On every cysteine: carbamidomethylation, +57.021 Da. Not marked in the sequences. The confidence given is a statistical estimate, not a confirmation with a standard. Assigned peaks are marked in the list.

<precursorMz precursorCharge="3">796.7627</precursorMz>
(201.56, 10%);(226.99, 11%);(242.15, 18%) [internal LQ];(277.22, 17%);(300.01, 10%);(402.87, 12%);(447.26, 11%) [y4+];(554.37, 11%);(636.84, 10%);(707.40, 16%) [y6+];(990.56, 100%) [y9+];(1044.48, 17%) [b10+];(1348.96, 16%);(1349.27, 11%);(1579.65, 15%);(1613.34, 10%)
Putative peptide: SGIETDLDNVLQIPSVFLNVSK - 60%

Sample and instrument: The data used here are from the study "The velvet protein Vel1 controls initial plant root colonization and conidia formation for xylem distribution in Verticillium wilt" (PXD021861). The origin of the sample is Verticillium dahliae JR2. The proteins underwent trypsin digestion. Instrument used: Q Exactive HF. Multiply charged fragments may be listed at their singly charged m/z, since the data were charge-deconvoluted.